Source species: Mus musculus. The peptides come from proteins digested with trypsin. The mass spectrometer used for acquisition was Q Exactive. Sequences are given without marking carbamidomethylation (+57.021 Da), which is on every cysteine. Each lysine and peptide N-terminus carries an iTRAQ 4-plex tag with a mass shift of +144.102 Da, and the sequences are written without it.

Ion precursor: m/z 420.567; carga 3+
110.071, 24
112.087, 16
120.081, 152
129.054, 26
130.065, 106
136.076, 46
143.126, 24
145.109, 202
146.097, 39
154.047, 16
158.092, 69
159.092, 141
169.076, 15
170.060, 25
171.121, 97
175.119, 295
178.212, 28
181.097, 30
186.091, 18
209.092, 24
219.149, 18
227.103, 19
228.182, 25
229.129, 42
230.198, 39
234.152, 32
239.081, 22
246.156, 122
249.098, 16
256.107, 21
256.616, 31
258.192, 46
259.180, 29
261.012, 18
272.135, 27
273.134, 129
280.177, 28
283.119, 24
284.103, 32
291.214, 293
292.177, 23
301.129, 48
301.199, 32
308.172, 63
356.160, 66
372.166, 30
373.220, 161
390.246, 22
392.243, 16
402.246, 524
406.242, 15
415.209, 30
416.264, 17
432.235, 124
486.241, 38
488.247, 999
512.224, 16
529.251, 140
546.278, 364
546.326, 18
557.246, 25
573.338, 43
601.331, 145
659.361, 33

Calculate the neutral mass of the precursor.
1258.679 Da, obtained as 3 × (m/z − 1.00728).

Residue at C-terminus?
R, arginine.

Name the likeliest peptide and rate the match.
1. LDDLINWAR (0.99)

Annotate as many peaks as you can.
112.087 immonium R-NH3; 145.109 tag ion; 158.092 y1-NH3; 159.092 immonium W; 175.119 y1; 229.129 y2-NH3; 230.198 a1; 246.156 y2; 258.192 b1; 273.134 internal NW-CO; 301.129 internal NW; 372.166 internal NWA; 373.220 b2; 415.209 y3-NH3; 432.235 y3; 488.247 b3; 529.251 y4-NH3; 546.278 y4; 573.338 a4; 601.331 b4; 659.361 y5